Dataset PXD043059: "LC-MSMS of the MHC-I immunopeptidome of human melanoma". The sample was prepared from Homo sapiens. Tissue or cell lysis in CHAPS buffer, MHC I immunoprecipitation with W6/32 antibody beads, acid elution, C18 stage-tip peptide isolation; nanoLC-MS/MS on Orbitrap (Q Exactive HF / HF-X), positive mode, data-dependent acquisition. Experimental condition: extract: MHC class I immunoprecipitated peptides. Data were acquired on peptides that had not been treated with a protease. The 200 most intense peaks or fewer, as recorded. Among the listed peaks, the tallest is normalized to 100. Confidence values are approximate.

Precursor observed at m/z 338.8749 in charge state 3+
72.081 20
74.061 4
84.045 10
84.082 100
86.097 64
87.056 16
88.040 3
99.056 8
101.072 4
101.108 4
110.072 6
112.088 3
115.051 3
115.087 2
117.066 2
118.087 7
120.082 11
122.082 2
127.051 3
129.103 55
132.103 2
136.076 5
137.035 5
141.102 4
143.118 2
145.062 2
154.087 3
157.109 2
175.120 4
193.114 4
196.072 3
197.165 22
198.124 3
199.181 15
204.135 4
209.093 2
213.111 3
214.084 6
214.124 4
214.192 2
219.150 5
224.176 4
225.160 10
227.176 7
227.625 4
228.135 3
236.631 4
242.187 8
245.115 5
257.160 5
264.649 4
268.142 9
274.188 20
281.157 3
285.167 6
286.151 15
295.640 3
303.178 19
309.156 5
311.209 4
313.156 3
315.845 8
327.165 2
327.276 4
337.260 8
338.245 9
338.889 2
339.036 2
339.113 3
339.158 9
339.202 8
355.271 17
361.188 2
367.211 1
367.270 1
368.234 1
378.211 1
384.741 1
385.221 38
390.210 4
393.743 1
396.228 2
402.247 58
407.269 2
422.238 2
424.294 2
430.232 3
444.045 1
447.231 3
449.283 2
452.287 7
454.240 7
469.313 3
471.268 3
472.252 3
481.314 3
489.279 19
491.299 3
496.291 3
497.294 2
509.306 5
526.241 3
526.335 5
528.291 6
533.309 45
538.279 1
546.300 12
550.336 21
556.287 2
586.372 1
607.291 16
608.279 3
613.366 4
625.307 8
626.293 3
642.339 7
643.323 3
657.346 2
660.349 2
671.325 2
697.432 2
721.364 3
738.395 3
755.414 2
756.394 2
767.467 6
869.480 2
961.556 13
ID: KLLNGSQRV, 99%
Modifications: none
Formula: C43H79N15O13
Calculated monoisotopic mass: 1013.5982 Da
Share of listed intensity explained: 49%
Cleavages seen: 7 of 8
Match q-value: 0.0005
From protein: Prolyl 3-hydroxylase 1 (P3H1, Q32P28)
Taxon: Homo sapiens
Neutral mass: 1013.603 Da
Peak annotations: 118.09 = y1+, 274.19 = y2+, 402.25 = y3+, 489.28 = y4+, 546.30 = y5+, 660.35 = y6+, 242.19 = b2+, 355.27 = b3+, 469.31 = b4+, 526.34 = b5+, 613.37 = b6+, 257.16 = y2-NH3+, 385.22 = y3-NH3+, 193.11 = y3-NH3++, 471.27 = y4-H2O+, 472.25 = y4-NH3+, 236.63 = y4-NH3++, 528.29 = y5-H2O+, 264.65 = y5-H2O++, 642.34 = y6-H2O+, 643.32 = y6-NH3+, 755.41 = y7-H2O+, 378.21 = y7-H2O++, 869.48 = y8-NH3+, 224.18 = b2-H2O+, 225.16 = b2-NH3+, 337.26 = b3-H2O+, 452.29 = b4-NH3+, 509.31 = b5-NH3+, 101.11 = a1+, 214.19 = a2+, 327.28 = a3+, 72.08 = immonium V, 84.05 = immonium Q-NH3, 84.08 = immonium K-NH3, 86.10 = immonium L/I, 87.06 = immonium N, 101.07 = immonium Q, 112.09 = immonium R-NH3